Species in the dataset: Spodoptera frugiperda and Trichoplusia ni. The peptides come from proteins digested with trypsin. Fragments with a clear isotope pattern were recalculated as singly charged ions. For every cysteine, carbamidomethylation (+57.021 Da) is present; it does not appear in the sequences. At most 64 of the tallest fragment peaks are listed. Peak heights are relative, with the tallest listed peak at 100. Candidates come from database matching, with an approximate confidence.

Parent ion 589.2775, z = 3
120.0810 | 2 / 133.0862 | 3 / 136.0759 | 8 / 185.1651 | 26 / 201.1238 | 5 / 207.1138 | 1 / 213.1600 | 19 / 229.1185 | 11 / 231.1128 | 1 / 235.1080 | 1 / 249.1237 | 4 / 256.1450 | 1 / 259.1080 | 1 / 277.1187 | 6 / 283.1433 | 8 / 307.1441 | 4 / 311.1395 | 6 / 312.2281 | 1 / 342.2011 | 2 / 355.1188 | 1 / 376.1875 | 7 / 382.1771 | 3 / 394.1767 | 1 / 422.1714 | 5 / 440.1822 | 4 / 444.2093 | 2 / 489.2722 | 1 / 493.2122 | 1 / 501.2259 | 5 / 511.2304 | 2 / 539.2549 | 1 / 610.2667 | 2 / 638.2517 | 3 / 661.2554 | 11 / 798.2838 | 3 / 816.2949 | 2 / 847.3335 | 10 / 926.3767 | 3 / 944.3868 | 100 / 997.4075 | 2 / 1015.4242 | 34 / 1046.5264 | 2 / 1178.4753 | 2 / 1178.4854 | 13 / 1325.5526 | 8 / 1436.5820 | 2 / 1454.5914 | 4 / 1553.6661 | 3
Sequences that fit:
- VLVEFYAPWCGHCK: 99%
Mods: only the fixed ones | Molecular formula: C82H116N20O20S2 | Calculated monoisotopic mass: 1764.8116 Da | Matched intensity: 93% | Bond coverage: 10 of 13 | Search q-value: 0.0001 | Neutral mass: 1764.811 Da
Peak annotations: 307.1441 = y2 | 501.2259 = y4 | 661.2554 = y5 | 847.3335 = y6 | 944.3868 = y7 | 1015.4242 = y8 | 1178.4854 = y9 | 1325.5526 = y10 | 1454.5914 = y11 | 1553.6661 = y12 | 213.1600 = b2 | 312.2281 = b3 | 1436.5820 = y11-H2O | 185.1651 = a2 | 201.1238 = VE-CO internal | 207.1138 = YA-CO internal | 229.1185 = VE internal | 235.1080 = YA internal | 249.1237 = EF-CO internal | 259.1080 = EF-H2O internal | 277.1187 = EF internal | 283.1433 = FY-CO internal | 311.1395 = FY internal | 342.2011 = LVE internal | 355.1188 = CGH internal | 376.1875 = VEF internal | 382.1771 = FYA internal | 422.1714 = EFY-H2O internal | 440.1822 = EFY internal | 489.2722 = LVEF internal | 638.2517 = PWCGH internal | 798.2838 = PWCGHC internal | 120.0810 = F immonium | 136.0759 = Y immonium